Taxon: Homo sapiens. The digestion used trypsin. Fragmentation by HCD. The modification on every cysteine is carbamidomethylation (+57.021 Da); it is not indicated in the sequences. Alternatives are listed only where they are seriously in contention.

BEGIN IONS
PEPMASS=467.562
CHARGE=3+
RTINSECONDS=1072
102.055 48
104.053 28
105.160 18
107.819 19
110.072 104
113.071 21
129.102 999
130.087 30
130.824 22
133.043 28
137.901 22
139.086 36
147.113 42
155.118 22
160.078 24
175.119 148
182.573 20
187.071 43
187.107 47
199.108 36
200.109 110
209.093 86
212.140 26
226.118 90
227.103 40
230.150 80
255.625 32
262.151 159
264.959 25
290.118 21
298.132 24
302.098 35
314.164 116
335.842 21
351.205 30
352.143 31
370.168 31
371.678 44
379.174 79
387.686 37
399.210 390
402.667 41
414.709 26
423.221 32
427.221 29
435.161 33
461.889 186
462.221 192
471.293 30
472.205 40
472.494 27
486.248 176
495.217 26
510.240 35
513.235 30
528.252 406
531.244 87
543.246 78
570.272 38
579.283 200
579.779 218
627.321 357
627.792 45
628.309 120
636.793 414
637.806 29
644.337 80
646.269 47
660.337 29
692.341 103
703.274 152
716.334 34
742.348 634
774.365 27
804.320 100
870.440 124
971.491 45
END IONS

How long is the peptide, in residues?
12 residues in total.

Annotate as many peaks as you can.
102.055 immonium E | 110.072 immonium H | 175.119 y1 | 187.071 GE internal | 200.109 y3(2+) | 212.140 TK-H2O internal | 226.118 b2-H2O | 227.103 b2-NH3 | 230.150 TK internal | 255.625 y4-H2O(2+) | 262.151 y2 | 302.098 DGE internal | 314.164 y5(2+) | 371.678 y6(2+) | 379.174 b7-NH3(2+) | 387.686 b7(2+) | 399.210 y3 | 461.889 prec-NH3(3+) | 462.221 prec-NH3(3+) M+1 | 486.248 y8(2+) | 510.240 y4-H2O | 513.235 b5-H2O | 528.252 y4 | 531.244 b5 | 570.272 b10(2+) | 579.283 y10(2+) | 627.321 y5 | 627.792 y11-H2O(2+) | 636.793 y11(2+) | 742.348 y6 | 774.365 b7 | 870.440 y7 | 971.491 y8

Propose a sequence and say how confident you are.
* KDGETKDVEHSR (confident)

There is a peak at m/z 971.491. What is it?
m/z 971.491 represents y8, namely the last 8 residues (TKDVEHSR), charge 1+.

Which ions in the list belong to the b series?
b5, b7 and b10.

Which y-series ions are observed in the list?
y1, y2, y3, y4, y5, y6, y7, y8, y10 and y11.

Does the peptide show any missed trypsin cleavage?
2 missed: after K1 and K6.